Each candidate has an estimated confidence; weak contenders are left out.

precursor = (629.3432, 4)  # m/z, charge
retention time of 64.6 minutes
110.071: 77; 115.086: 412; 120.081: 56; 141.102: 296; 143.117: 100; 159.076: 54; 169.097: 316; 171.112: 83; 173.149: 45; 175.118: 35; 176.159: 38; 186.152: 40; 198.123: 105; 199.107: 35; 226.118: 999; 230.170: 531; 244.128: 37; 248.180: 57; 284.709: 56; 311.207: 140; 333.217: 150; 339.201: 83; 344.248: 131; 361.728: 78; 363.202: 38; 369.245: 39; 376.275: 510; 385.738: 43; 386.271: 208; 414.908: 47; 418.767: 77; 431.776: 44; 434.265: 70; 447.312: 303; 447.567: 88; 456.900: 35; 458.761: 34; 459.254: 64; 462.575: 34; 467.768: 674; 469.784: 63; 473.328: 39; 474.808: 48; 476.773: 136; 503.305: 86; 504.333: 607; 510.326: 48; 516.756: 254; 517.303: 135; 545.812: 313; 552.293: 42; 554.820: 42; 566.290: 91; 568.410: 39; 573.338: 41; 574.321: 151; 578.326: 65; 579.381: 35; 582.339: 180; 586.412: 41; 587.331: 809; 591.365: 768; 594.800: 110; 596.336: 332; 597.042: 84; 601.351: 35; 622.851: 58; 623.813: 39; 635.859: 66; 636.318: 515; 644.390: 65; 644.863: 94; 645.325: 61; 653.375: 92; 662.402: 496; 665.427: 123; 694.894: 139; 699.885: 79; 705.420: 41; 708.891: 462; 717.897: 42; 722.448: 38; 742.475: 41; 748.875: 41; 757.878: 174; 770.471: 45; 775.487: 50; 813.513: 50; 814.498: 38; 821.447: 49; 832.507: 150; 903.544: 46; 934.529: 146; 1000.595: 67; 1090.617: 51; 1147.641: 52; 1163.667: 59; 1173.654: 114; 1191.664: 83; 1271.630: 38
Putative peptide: [TMT6plex]-RPLS[Phospho]GPDVGTPQPAGLASGAK[TMT6plex] (prob. 0.99)
Modifications: a TMT 6/10/11-plex tag on the N-terminus, phosphorylation on S4 and a TMT 6/10/11-plex tag on K21
Mass error: +1.1 ppm
Matched intensity: 69%
Bond coverage: 14 of 20
Protein match: Serine/threonine-protein kinase PAK 4 (PAK4, O96013)
Position in protein: 178-198
Observed mass: 2513.344 Da
Order taken from the database: P2-D7, P11-Q12
Fragment ions:
ion	m/z
int. PQ	226.118
y4	591.365
b7-H3PO4++	467.768
y3	504.333
intact tag	230.170
b10-H2O++	636.318
y1	376.275
y5	662.402
b12-H3PO4++	708.891
b10-H3PO4++	596.336
int. PA	169.097
b9-H3PO4++	545.812
y2	447.312
int. PA-CO	141.102
b7++	516.756
b1	386.271
b12++	757.878
y7	832.507
b4-H3PO4++	333.217
b7-H3PO4	934.529
b8-H3PO4++	517.303
b4-H3PO4	665.427
b9++	594.800
int. PQ-CO	198.123
int. GL-CO	143.117
b11-H3PO4++	644.863
b8++	566.290
int. GL	171.112
b10-H3PO4	1191.664
int. PAGL	339.201
b5-H3PO4++	361.728
y9	1000.595
y5-H2O	644.390
b10++	645.325
int. GT	159.076
b9-H3PO4	1090.617
y6	775.487
b15-H3PO4++	821.447
y8	903.544
b12-H2O++	748.875
a3	568.410
b5-H3PO4	722.448
b10-H2O	1271.630
y7-H2O	814.498
int. TP	199.107
b3-NH3	579.381

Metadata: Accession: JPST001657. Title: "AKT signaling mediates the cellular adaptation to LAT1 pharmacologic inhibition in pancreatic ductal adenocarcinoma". Organism(s): Homo sapiens. Enzymatic digestion was performed using trypsin. Mass spectrometer: Q Exactive.